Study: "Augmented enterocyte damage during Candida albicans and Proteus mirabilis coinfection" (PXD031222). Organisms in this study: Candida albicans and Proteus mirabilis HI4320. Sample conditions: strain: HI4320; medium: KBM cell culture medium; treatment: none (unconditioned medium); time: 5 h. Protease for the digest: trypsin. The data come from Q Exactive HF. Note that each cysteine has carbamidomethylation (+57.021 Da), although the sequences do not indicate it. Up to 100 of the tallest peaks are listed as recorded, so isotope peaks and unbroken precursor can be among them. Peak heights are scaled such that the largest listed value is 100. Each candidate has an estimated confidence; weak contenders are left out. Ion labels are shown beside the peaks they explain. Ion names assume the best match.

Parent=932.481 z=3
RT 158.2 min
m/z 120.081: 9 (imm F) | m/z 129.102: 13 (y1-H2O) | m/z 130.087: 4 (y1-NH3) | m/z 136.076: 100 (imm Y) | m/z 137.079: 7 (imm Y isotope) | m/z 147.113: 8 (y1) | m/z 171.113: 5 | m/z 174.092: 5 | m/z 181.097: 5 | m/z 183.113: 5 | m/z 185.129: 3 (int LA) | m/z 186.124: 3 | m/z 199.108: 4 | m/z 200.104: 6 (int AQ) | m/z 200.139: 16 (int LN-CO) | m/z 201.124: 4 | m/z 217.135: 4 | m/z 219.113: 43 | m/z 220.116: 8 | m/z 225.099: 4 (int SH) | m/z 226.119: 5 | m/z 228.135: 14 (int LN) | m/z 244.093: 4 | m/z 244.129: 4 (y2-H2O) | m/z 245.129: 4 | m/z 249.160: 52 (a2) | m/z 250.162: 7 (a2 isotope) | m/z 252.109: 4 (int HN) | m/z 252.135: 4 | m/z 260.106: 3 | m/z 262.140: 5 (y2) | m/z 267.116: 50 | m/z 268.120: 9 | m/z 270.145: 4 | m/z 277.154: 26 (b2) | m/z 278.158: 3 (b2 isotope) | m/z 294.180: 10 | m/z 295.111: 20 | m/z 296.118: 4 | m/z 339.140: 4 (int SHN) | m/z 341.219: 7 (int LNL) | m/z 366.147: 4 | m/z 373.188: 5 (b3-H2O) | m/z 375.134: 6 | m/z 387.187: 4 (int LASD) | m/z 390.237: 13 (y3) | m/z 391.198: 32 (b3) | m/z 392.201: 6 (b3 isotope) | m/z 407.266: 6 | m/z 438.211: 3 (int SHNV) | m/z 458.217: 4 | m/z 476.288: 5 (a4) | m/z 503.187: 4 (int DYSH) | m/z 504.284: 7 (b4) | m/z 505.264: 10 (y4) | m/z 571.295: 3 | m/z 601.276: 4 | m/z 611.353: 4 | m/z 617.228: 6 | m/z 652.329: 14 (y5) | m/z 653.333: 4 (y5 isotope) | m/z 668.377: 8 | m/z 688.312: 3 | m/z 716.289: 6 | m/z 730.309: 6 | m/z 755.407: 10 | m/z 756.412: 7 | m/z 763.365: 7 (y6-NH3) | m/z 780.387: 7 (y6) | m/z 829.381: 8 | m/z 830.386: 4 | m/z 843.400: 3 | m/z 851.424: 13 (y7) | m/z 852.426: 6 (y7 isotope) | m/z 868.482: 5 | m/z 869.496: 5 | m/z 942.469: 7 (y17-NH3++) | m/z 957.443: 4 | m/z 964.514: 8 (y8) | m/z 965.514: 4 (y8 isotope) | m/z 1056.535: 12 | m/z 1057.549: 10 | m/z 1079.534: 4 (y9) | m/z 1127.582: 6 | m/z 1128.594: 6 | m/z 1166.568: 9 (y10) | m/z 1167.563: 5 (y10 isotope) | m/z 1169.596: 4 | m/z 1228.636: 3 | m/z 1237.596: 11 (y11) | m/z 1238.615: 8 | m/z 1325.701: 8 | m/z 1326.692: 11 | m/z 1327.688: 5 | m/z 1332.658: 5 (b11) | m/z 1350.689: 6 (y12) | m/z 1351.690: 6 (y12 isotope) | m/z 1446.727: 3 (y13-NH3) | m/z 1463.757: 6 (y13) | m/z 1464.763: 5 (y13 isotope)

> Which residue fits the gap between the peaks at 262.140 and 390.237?
For a gap of 128.097, the match is lysine (K), with residue mass 128.095.

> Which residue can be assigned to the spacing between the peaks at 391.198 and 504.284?
Observed 113.086, residue mass 113.084, matched to leucine or isoleucine (L/I).

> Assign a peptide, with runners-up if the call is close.
YLNLLDYSHNVLLASDIAQFDKDK (confidence 99%)
Probable co-eluting peptide: YMAGDPTAGMLSGGFLFK/2 at m/z 931.94, with y2 294.180, b2 295.111, b3 366.147, y3 407.266, y5 611.353, y6 668.377, y7 755.407, y12 1228.636